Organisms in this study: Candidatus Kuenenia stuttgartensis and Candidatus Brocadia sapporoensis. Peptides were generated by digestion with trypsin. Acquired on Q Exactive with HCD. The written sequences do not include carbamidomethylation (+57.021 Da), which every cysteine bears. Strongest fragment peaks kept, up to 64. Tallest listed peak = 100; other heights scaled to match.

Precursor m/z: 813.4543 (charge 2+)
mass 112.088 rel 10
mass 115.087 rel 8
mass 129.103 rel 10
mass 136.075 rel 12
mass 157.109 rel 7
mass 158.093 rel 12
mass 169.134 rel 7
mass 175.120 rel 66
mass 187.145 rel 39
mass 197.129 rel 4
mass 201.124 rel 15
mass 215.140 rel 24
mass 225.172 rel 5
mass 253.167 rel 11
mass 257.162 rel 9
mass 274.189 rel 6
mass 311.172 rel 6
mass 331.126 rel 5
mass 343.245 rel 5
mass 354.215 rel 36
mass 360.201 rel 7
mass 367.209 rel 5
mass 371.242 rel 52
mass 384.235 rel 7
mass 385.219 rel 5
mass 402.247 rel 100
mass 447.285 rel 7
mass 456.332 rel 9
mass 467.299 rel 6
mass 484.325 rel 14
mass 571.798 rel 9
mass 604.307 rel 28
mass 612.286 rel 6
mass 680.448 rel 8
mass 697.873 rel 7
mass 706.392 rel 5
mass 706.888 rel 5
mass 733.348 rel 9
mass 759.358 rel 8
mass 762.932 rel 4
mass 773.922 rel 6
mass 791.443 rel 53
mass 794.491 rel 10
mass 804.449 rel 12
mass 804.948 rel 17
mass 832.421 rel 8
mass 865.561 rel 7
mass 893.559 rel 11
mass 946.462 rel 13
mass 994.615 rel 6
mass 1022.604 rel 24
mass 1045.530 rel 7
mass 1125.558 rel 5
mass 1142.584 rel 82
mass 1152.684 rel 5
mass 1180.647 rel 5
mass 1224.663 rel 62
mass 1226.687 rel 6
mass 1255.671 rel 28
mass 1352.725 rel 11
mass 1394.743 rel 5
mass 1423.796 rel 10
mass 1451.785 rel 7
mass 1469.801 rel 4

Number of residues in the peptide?
Residue count: 14.

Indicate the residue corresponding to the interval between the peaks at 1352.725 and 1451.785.
Subtraction gives 99.060, which matches the residue mass of valine (V) (99.068).

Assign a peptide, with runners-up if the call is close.
TLRLPVNVESDQVR, 0.99

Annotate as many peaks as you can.
175.120 (y1), 274.189 (y2), 402.247 (y3), 604.307 (y5), 733.348 (y6), 832.421 (y7), 946.462 (y8), 1045.530 (y9), 1142.584 (y10), 571.798 (y10++), 1255.671 (y11), 706.392 (y12++), 762.932 (y13++), 215.140 (b2), 371.242 (b3), 484.325 (b4), 680.448 (b6), 794.491 (b7), 893.559 (b8), 447.285 (b8++), 1022.604 (b9), 1224.663 (b11), 1352.725 (b12), 1451.785 (b13), 157.109 (y1-H2O), 158.093 (y1-NH3), 257.162 (y2-NH3), 384.235 (y3-H2O), 385.219 (y3-NH3), 1125.558 (y10-NH3), 1394.743 (y12-NH3), 697.873 (y12-NH3++), 197.129 (b2-H2O), 354.215 (b3-NH3), 467.299 (b4-NH3), 187.145 (a2), 343.245 (a3), 456.332 (a4), 865.561 (a8), 1423.796 (a13), 804.449 (precursor-H2O++), 804.948 (precursor-NH3++), 311.172 (int(PVN)), 331.126 (int(SDQ)), 112.088 (imm(R-NH3)), 706.888 (y12++ 13C)

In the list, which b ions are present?
b2, b3, b4, b6, b7, b8, b9, b11, b12 and b13.